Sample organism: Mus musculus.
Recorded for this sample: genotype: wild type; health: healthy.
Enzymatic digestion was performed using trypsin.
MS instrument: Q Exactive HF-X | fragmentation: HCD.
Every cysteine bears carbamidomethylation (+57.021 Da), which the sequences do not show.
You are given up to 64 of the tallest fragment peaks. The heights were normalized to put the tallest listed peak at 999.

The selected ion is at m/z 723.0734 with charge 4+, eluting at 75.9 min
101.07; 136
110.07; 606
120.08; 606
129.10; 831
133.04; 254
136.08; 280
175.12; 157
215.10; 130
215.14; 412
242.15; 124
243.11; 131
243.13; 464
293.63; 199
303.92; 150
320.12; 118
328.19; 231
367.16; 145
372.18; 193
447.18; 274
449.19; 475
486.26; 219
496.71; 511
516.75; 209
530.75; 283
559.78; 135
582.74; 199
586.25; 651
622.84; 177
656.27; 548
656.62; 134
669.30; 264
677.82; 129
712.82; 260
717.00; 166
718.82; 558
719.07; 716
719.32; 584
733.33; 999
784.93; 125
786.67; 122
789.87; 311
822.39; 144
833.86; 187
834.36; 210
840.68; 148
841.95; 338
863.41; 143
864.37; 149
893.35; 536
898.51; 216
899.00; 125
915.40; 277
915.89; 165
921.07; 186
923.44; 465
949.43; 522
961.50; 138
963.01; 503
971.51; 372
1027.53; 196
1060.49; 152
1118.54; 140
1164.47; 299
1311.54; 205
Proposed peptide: KGLAYCETHYNQLFGDVCFHCNR
Match confidence: near certain
Runners-up: nothing close
Elemental formula: C125H181N37O37S3; Monoisotopic mass: 2888.2581 Da; Share of listed intensity explained: 69%; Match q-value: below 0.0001; Neutral mass: 2888.264 Da
What each peak is: 101.07 [immonium Q], 110.07 [immonium H], 120.08 [immonium F], 133.04 [immonium C(cam)], 136.08 [immonium Y], 175.12 [y1+], 215.10 [internal DV], 242.15 [internal QL], 243.11 [internal NQ], 293.63 [y4++], 320.12 [internal FGD], 367.16 [y5++], 447.18 [y6++], 449.19 [y3+], 496.71 [y7++], 530.75 [b9++], 582.74 [y9++], 586.25 [y4+], 656.27 [y10++], 669.30 [b11++], 712.82 [y11++], 718.82 [precursor-NH3++++], 719.07 [precursor-NH3++++ iso1], 719.32 [precursor-NH3++++ iso2], 733.33 [y5+], 789.87 [b13++], 822.39 [b7+], 833.86 [y13++], 834.36 [y13++ iso1], 840.68 [y19+++], 863.41 [b14++], 864.37 [y20+++], 893.35 [y6+], 915.40 [y14++], 921.07 [y22+++], 923.44 [b8+], 949.43 [b16++], 1060.49 [b9+], 1164.47 [y9+], 1311.54 [y10+]